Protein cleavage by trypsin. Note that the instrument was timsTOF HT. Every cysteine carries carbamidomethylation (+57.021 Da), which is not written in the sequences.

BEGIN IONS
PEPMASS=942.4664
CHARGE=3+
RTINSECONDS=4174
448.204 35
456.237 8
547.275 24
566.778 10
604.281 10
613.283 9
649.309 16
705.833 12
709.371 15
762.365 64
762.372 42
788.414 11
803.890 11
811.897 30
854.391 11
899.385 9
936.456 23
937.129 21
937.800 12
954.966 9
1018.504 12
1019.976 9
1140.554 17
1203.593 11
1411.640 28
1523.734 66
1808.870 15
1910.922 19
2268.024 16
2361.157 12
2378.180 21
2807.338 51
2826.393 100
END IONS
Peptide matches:
- DYQHALGNPGATANIVANTEIQVGEDK - 90%
Modified residues: none
Matched intensity: 47%
Cleavages seen: 10 of 26
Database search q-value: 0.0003
Neutral mass: 2824.377 Da
Order not fixed by the main ion series: D1-T12, A13-N14, I21-Q22, G24-K27
Ions assigned: 448.204 = y4, 547.275 = y5, 788.414 = y7, 1018.504 = y9, 566.778 = y10(2+), 1203.593 = y11, 613.283 = b12(2+), 705.833 = b14(2+), 1523.734 = b15, 762.365 = b15(2+), 811.897 = b16(2+), 954.966 = b19(2+), 2378.180 = b23, 604.281 = b12-H2O(2+), 2361.157 = b23-NH3, 936.456 = precursor-H2O(3+)